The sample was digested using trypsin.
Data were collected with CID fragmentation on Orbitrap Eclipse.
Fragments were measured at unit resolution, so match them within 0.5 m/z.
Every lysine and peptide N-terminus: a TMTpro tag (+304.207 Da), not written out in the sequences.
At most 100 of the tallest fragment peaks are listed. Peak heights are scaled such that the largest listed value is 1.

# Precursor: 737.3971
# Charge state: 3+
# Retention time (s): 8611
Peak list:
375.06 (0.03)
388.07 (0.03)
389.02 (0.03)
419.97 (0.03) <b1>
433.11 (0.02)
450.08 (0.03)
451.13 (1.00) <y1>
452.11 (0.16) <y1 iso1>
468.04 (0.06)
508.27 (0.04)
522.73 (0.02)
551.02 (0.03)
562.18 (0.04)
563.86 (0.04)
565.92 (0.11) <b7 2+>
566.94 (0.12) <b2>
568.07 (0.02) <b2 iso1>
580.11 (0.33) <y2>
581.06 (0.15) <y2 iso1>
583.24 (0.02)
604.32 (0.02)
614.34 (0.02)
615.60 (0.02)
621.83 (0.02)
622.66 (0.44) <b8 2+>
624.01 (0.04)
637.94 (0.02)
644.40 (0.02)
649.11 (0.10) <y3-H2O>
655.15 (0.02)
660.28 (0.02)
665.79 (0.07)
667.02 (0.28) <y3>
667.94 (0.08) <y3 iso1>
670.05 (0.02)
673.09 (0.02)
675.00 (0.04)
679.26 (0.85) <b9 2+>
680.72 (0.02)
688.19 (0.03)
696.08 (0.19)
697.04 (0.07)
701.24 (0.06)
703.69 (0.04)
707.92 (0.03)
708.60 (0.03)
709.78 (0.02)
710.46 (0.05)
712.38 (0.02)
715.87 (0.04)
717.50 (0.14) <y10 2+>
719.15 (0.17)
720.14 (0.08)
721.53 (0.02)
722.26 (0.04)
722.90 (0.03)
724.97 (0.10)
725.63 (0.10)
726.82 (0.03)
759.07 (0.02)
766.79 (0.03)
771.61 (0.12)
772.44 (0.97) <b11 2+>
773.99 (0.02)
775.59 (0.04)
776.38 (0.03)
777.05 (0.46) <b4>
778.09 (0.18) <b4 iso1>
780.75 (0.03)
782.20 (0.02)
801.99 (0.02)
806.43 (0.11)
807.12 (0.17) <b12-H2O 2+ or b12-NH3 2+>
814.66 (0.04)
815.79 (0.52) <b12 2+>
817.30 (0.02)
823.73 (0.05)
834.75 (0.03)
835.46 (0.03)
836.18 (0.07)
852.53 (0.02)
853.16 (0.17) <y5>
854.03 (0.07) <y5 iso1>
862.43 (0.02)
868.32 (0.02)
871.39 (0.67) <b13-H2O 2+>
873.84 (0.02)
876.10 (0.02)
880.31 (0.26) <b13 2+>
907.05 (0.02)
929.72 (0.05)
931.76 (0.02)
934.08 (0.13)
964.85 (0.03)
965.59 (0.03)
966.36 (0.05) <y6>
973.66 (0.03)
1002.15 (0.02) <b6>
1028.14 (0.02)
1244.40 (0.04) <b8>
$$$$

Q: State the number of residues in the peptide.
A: It contains 14 residues.

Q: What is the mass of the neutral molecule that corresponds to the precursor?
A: Take the m/z, subtract 1.00728, multiply what remains by 3, and you get 2209.169 Da.

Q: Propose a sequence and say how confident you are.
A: DM[Oxidation]PIPQELIDASEK
Confidence: 99%
Not ruled out: none

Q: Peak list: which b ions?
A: b1, b2, b4, b6, b7, b8, b9, b11, b12 and b13.

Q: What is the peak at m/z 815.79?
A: The peak at m/z 815.79 is the ion b12 2+, which here means the first 12 residues (DMPIPQELIDAS), charge 2+.

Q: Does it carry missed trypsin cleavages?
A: Count: 0.

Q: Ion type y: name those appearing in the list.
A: y1, y2, y3, y5, y6 and y10.